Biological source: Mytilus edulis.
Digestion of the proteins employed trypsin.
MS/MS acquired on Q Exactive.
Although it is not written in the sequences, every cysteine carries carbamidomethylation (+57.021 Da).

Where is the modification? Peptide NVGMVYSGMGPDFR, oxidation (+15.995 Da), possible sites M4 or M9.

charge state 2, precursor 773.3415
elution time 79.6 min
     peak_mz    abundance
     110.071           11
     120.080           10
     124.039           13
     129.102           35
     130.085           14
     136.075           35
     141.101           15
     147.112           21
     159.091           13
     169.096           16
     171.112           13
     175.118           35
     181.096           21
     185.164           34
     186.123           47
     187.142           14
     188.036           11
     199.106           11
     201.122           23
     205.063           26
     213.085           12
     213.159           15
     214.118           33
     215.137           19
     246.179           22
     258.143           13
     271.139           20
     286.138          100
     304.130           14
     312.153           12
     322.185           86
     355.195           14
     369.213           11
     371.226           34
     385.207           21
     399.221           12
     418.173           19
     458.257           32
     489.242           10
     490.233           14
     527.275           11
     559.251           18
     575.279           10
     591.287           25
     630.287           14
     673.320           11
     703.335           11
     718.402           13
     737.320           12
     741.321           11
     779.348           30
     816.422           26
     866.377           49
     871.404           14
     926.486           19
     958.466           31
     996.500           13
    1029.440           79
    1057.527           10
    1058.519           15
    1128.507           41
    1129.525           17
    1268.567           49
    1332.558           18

Fits M4, not M9: y8 at 866.377, y9 at 1029.440 and y10 at 1128.507. It is on M4, making the peptide NVGM(+15.99)VYSGMGPDFR.

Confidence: 99%
Peak assignments: y2 322.185, y9 1029.440, y8 866.377, y12-CH4SO 1268.567, a2 186.123, y10 1128.507, y1 175.118, Y immonium 136.075, b2 214.118, y7 779.348, y5 591.287, b3 271.139, b4 418.173, y12 1332.558, internal VGM(+15.99) 304.130, b7-CH4SO 703.335, F immonium 120.080